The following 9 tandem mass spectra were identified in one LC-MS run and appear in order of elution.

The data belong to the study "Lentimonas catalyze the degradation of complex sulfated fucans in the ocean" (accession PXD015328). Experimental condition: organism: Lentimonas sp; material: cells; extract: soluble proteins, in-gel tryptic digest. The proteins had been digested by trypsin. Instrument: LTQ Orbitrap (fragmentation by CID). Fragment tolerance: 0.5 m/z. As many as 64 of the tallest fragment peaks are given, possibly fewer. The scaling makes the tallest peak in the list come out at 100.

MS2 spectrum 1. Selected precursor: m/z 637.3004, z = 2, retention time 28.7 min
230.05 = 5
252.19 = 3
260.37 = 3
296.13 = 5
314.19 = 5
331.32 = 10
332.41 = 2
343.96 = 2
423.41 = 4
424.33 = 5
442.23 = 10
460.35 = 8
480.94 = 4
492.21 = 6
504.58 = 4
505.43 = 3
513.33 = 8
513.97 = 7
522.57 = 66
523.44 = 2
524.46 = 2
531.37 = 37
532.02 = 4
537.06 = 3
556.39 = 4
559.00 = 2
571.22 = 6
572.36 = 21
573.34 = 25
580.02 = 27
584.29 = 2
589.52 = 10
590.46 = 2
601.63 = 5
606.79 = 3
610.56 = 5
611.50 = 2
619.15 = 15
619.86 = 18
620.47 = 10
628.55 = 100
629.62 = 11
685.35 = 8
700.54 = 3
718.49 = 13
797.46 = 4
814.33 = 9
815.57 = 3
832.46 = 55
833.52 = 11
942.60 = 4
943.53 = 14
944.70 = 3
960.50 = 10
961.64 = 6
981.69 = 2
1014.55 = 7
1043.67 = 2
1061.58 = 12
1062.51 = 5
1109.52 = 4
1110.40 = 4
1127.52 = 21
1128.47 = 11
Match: DPTQNEEEALK
Match confidence: very strong
Elemental formula: C52H84N14O23
Bond coverage: 10 of 10
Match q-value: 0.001
Observed mass: 1272.586 Da
Fragment matches: y2+ 260.37, b3-H2O+ 296.13, b3+ 314.19, y3+ 331.32, b4-H2O+ 424.33, b4+ 442.23, y4+ 460.35, y8++ 480.94, y9-H2O++ 522.57, y9++ 531.37, b5+ 556.39, y5-NH3+ 572.36, y10++ 580.02, y5+ 589.52, y5+ 13C 590.46, precursor-H2O++ 628.55, b6+ 685.35, y6+ 718.49, b7+ 814.33, y7+ 832.46, y7+ 13C 833.52, y8-H2O+ 942.60, y8-NH3+ or b8+ 943.53, y8+ 960.50, y8+ 13C 961.64, b9+ 1014.55, y9+ 1061.58, y9+ 13C 1062.51, b10-H2O+ 1109.52, b10+ 1127.52, b10+ 13C 1128.47

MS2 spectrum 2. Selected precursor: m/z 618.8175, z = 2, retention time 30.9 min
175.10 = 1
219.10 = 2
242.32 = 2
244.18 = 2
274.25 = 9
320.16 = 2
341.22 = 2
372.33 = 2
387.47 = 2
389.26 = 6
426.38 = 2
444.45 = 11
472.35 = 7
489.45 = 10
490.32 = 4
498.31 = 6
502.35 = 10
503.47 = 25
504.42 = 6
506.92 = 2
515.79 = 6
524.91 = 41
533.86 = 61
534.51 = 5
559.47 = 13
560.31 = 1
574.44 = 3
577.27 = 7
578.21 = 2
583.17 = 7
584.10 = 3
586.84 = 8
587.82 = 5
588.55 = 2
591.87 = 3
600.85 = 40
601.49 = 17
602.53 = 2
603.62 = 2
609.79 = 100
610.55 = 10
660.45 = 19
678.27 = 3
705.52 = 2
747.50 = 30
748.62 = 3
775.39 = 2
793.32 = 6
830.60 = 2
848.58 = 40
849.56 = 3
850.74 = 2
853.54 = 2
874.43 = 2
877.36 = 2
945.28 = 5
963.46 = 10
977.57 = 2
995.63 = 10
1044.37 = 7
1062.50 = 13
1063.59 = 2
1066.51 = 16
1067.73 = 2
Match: AVAM[Oxidation]TSTDGLVR
Match confidence: very strong
Elemental formula: C50H89N15O19S
Bond coverage: 9 of 11
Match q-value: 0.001
Observed mass: 1235.620 Da
Fragment matches: y2+ 274.25, b4+ 389.26, y4+ 444.45, b5-H2O+ 472.35, y9-H2O++ 489.45, y9++ 498.31, y10-H2O++ 524.91, y10++ 533.86, y5+ 559.47, y5+ 13C 560.31, b6+ 577.27, b6+ 13C 578.21, precursor-H2O++ 609.79, y6+ 660.45, b7+ 678.27, y7+ 747.50, y7+ 13C 748.62, b8+ 793.32, y8-H2O+ 830.60, y8+ 848.58, y8+ 13C 849.56, b10+ 963.46, y9+ 995.63, b11+ 1062.50, b11+ 13C 1063.59, y10+ 1066.51

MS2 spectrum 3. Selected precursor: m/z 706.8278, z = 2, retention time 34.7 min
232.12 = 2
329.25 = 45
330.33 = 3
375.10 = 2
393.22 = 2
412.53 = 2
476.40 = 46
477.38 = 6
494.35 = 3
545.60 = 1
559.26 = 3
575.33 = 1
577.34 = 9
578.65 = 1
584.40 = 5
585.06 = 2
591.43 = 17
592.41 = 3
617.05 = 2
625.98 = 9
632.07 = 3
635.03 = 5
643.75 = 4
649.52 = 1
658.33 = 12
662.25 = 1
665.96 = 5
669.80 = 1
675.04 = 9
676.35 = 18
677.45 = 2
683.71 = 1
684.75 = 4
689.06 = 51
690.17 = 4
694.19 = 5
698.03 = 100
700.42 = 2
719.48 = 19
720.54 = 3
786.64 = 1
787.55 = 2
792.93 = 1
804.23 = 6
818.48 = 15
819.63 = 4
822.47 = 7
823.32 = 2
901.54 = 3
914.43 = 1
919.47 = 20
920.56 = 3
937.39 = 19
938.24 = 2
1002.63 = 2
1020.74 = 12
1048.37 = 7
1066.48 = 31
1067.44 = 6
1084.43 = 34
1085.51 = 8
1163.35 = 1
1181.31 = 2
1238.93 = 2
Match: SGTM[Oxidation]TTVQDFPGR
Match confidence: very strong
Elemental formula: C58H93N17O22S
Bond coverage: 9 of 12
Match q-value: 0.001
Observed mass: 1411.641 Da
Fragment matches: y3+ 329.25, y4+ 476.40, y4+ 13C 477.38, b5+ 494.35, b6-H2O+ 577.34, y10++ 584.40, y5+ 591.43, y5+ 13C 592.41, y11-H2O++ 625.98, y11++ 635.03, b7-H2O+ 676.35, b7-H2O+ 13C 677.45, b7+ 694.19, precursor-H2O++ 698.03, y6+ 719.48, y6+ 13C 720.54, y7+ 818.48, y7+ 13C 819.63, b8+ 822.47, b8+ 13C 823.32, y8-H2O+ 901.54, y8+ or b9-H2O+ 919.47, b9+ 937.39, b9+ 13C 938.24, y9+ 1020.74, b10-H2O+ 1066.48, b10+ 1084.43, b10+ 13C 1085.51

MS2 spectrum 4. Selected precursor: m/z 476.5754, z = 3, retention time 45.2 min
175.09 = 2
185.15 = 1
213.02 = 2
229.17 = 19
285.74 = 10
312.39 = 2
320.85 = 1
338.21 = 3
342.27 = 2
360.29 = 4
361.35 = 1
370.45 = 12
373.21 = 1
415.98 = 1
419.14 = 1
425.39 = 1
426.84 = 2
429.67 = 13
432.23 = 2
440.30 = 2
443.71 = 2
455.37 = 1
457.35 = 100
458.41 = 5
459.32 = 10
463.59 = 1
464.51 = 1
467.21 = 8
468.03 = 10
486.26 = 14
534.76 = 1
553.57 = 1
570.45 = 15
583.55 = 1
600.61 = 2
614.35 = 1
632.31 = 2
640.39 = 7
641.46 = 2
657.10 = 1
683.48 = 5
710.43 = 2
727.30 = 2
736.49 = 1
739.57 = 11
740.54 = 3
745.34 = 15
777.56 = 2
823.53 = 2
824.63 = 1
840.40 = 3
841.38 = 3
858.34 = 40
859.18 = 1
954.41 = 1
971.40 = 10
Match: NGETDEVIIPANR
Match confidence: very strong
Elemental formula: C59H98N18O23
Bond coverage: 4 of 12
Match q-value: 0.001
Observed mass: 1426.704 Da
Fragment matches: y4++ 229.17, y5++ 285.74, y3+ 360.29, y3+ 13C 361.35, b8++ 429.67, y4+ 457.35, y4+ 13C 458.41, b9++ 486.26, y5+ or b11++ 570.45, y6+ 683.48, b7+ 745.34, b8-H2O+ 840.40, b8-NH3+ 841.38, b8+ 858.34, b8+ 13C 859.18, b9+ 971.40

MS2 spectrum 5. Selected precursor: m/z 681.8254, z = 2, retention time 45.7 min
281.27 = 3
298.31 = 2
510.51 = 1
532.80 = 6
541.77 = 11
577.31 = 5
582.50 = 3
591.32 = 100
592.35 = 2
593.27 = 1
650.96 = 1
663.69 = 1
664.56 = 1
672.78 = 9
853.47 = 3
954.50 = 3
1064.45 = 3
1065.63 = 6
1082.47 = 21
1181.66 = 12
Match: TPVPEEEATQVY
Match confidence: strong
Elemental formula: C60H91N13O23
Bond coverage: 5 of 11
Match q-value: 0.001
Observed mass: 1361.636 Da
Fragment matches: y2+ 281.27, b3+ 298.31, precursor-H2O++ 672.78, b8+ 853.47, b9+ 954.50, b10-H2O+ 1064.45, b10+ 1082.47, b11+ 1181.66

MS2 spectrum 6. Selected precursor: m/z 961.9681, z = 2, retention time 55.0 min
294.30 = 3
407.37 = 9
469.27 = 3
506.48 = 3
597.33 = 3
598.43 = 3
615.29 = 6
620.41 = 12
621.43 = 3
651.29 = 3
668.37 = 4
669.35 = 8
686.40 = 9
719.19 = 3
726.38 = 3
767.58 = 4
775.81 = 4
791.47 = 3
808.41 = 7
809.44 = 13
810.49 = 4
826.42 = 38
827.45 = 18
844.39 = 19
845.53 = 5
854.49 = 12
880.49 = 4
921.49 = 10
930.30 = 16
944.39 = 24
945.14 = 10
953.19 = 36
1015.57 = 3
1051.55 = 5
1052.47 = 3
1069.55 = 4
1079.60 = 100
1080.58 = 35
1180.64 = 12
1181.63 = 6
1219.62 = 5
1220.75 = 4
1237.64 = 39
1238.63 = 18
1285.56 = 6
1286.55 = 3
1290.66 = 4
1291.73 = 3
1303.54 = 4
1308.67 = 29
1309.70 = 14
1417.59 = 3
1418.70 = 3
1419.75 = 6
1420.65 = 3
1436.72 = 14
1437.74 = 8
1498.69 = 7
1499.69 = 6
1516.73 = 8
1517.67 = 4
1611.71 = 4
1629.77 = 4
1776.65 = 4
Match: GDNSLQAGTPQSFNVLM[Oxidation]K
Match confidence: very strong
Elemental formula: C81H131N23O29S
Bond coverage: 11 of 17
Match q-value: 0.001
Observed mass: 1921.922 Da
Fragment matches: y2+ 294.30, y3+ 407.37, b5-H2O+ 469.27, y4+ 506.48, b6-H2O+ 597.33, b6+ 615.29, y5+ 620.41, y5+ 13C 621.43, b7-H2O+ 668.37, b7-NH3+ 669.35, b7+ 686.40, b8-NH3+ 726.38, y6+ 767.58, b9-H2O+ 826.42, b9-H2O+ 13C 827.45, b9+ 844.39, b9+ 13C 845.53, y7+ 854.49, precursor-H2O++ 953.19, b11-H2O+ 1051.55, b11+ 1069.55, y9+ 1079.60, y9+ 13C 1080.58, y10+ 1180.64, y10+ 13C 1181.63, y11-H2O+ 1219.62, y11-H2O+ 13C 1220.75, y11+ 1237.64, y11+ 13C 1238.63, b13-H2O+ 1285.56, y12-H2O+ 1290.66, b13+ 1303.54, y12+ 1308.67, y12+ 13C 1309.70, b14+ 1417.59, y13-H2O+ 1418.70, y13-NH3+ 1419.75, y13-NH3+ 13C 1420.65, y13+ 1436.72, y13+ 13C 1437.74, b15-H2O+ 1498.69, b15+ 1516.73, b15+ 13C 1517.67, b16+ 1629.77

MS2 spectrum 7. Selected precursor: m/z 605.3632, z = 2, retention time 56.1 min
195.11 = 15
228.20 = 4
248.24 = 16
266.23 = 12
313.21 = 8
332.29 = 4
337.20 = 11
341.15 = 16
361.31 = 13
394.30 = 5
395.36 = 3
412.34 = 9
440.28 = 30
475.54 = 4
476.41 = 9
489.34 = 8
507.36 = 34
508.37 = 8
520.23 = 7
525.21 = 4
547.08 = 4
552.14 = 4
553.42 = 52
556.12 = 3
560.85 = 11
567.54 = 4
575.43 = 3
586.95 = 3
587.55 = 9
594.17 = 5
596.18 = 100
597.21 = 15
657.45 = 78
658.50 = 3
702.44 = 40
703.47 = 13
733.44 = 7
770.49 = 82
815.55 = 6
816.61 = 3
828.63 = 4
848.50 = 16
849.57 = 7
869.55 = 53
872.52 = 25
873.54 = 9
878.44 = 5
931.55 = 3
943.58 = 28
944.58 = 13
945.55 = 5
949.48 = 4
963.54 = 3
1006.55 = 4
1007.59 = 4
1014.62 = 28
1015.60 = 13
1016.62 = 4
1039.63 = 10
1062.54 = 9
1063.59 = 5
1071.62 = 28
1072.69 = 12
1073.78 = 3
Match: AVGLVLPEVQGK
Match confidence: very strong
Elemental formula: C55H96N14O16
Bond coverage: 7 of 11
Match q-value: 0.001
Observed mass: 1208.712 Da
Fragment matches: b3+ 228.20, a4+ 313.21, y3+ 332.29, b4+ 341.15, a5+ 412.34, b5+ 440.28, b6+ 553.42, y11-H2O++ 560.85, precursor-H2O++ 596.18, y6+ 657.45, y6+ 13C 658.50, y7+ 770.49, y8+ 869.55, b9+ 878.44, b10+ 1006.55, y10+ 1039.63

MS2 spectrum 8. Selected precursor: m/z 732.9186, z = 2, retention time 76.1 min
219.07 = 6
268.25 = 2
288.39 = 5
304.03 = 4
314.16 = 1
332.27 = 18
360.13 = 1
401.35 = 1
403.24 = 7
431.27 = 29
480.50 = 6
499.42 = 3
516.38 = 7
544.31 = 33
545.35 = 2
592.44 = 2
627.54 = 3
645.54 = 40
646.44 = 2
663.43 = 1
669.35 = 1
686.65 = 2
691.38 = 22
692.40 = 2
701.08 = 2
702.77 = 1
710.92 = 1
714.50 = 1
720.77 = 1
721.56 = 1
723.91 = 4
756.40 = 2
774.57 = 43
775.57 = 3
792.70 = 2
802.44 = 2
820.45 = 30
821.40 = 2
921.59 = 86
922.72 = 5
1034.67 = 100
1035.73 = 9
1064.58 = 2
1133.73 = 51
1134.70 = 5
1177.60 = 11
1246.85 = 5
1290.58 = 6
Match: M[Oxidation]ALVLFEPFIIR
Match confidence: very strong
Elemental formula: C71H113N15O16S
Bond coverage: 9 of 11
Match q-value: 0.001
Observed mass: 1463.823 Da
Fragment matches: b2+ 219.07, y2+ 288.39, a3+ 304.03, b3+ 332.27, y3+ 401.35, a4+ 403.24, b4+ 431.27, a5+ 516.38, b5+ 544.31, b5+ 13C 545.35, y5-H2O+ 627.54, y5+ 645.54, y5+ 13C 646.44, b6+ 691.38, b6+ 13C 692.40, precursor-H2O++ 723.91, y6-H2O+ 756.40, y6+ 774.57, y6+ 13C 775.57, b7-H2O+ 802.44, b7+ 820.45, b7+ 13C 821.40, y7+ 921.59, y7+ 13C 922.72, y8+ 1034.67, y8+ 13C 1035.73, b9+ 1064.58, y9+ 1133.73, y9+ 13C 1134.70, b10+ 1177.60, y10+ 1246.85, b11+ 1290.58

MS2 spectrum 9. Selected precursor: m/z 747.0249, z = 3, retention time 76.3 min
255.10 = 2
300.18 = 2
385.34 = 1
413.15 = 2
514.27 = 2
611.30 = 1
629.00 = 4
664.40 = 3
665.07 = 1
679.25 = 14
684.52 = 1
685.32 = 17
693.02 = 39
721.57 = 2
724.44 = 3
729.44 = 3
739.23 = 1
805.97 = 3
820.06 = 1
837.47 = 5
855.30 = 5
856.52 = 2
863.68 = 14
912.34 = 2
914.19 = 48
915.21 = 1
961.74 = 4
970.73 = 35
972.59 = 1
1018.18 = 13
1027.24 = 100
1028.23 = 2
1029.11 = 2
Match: SVILTDILGAEDHFGDM[Oxidation]DFK
Match confidence: strong
Elemental formula: C99H151N23O34S
Bond coverage: 7 of 19
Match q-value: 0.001
Observed mass: 2238.053 Da
Fragment matches: b3+ 300.18, b4+ 413.15, y11++ 664.40, y18-H2O+++ or y18-NH3+++ 679.25, y18+++ 685.32, y12++ 693.02, b7-H2O+ 724.44, y14++ 805.97, b8-H2O+ 837.47, b8+ 855.30, y15++ 863.68, b9+ 912.34, y16++ 914.19, y17++ 970.73, y18-H2O++ or y18-NH3++ 1018.18, y18++ 1027.24